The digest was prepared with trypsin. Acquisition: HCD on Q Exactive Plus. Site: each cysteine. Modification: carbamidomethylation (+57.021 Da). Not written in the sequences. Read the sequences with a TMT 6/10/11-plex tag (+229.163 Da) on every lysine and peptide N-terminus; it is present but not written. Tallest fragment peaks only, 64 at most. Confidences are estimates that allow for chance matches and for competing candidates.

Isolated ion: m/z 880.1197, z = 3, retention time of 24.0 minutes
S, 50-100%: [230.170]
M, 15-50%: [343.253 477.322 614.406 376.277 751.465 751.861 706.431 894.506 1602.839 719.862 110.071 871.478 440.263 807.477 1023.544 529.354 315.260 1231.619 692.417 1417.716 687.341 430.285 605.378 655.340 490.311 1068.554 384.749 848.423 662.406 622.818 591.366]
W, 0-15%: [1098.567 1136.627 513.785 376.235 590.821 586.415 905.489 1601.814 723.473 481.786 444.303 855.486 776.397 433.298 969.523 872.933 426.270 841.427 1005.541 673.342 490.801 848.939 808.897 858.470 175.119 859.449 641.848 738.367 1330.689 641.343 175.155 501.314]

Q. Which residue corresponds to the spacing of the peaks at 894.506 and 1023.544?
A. That is a gap of 129.038, so it matches glutamate (E) (residue mass 129.043).

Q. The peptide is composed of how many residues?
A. 18 residues in total.

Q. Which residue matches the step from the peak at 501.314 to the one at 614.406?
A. The gap amounts to 113.092; the matching residue is leucine or isoleucine (L/I) at residue mass 113.084.

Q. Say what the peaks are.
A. 376.277 [y1], 477.322 [y2], 605.378 [y3], 706.431 [y4], 807.477 [y5], 894.506 [y6], 1023.544 [y7], 1136.627 [y8], 343.253 [b1], 444.303 [b2], 501.314 [b3], 614.406 [b4], 751.465 [b5], 376.235 [b5 2+], 440.263 [b6 2+], 513.785 [b7 2+], 622.818 [b8 2+], 687.341 [b9 2+], 751.861 [b10 2+], 872.933 [b12 2+], 1005.541 [y7-H2O], 315.260 [a1], 586.415 [a4], 723.473 [a5], 110.071 [imm. H], 230.170 [intact tag]

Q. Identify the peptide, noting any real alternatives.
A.
1) LTGLHQM(+15.99)W(+31.99)EELESTTQTK [0.90]

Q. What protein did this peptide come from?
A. Spectrin beta chain (SPTBN1, A0A1D5PJY1), residues 1355 to 1372.

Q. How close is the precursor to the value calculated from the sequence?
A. m/z calculated: 880.1193. Resulting error: +0.4 ppm.

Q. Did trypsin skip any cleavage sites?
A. It has none.

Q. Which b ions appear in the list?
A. b1, b2, b3, b4, b5, b6, b7, b8, b9, b10 and b12.